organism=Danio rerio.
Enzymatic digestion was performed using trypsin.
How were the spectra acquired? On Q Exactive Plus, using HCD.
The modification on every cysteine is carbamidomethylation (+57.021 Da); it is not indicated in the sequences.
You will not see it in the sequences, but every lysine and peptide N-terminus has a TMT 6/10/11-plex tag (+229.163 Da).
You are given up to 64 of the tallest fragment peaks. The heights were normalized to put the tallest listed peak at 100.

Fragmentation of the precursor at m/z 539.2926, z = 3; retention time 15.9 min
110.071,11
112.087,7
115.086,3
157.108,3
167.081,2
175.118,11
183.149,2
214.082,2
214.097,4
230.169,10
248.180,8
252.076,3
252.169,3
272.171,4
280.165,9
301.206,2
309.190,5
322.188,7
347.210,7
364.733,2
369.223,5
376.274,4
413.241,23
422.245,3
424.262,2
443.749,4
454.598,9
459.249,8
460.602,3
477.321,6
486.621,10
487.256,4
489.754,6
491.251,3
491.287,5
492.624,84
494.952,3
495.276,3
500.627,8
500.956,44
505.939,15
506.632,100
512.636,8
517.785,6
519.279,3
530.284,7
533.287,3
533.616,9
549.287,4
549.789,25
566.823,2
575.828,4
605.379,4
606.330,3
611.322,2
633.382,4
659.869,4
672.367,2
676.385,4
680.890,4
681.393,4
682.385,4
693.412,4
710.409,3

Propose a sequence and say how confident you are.
QERLS(ph)PARPPR
Probability: 99%

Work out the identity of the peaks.
y(1) at 175.12, y(2) at 272.17, y(3) at 369.22, y(6) at 693.41, y(6) 2+ at 347.21, y(8) 2+ at 487.26, b(3) 2+ at 322.19, y(1)-H2O at 157.11, y(6)-NH3 at 676.39, b(5)-H3PO4 2+ at 413.24, p-H3PO4 3+ at 506.63, p-H2O 3+ at 533.29, p-NH3 3+ at 533.62, R-NH3 immonium at 112.09, tag ion at 230.17

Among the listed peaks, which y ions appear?
y1, y2, y3, y6 and y8.

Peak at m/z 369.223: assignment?
The identity of the m/z 369.223 peak is y(3): the last 3 residues (PPR), charge 1+.

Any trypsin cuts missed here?
The number of missed sites is 1: after R3.